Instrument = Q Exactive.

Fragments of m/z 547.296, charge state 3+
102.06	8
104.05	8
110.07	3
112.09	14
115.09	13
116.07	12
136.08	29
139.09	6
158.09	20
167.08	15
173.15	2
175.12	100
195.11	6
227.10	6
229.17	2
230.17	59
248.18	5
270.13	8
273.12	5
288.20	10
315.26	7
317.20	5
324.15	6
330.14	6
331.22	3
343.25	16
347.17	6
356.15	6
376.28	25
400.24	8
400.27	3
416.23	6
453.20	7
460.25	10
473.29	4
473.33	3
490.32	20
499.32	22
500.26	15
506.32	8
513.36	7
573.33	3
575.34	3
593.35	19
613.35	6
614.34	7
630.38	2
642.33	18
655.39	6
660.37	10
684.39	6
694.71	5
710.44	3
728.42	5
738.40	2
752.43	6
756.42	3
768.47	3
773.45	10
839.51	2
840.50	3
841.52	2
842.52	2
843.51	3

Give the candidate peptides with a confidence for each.
(+229.16)-SNS(+79.97)LRLSLIGDR - fairly high, 85% / (+229.16)-S(+79.97)NSLRLSLIGDR - very low, 15%
The fragments leave the site open.

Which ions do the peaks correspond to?
112.09: immonium R-NH3, 158.09: y1-NH3, 175.12: y1, 230.17: cleaved tag, 273.12: y2-NH3, 317.20: b1, 330.14: y3-NH3, 347.17: y3, 460.25: y4, 500.26: b3-H3PO4, 573.33: y5, 613.35: b4-H3PO4, 660.37: y6, 684.39: b11-H3PO4^2, 773.45: y7

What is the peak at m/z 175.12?
Ion: y1. m/z: 175.12. Corresponds to the last residue (R), charge 1+.

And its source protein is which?
Protein furry homolog-like (FRYL, O94915), residues 1939 to 1950.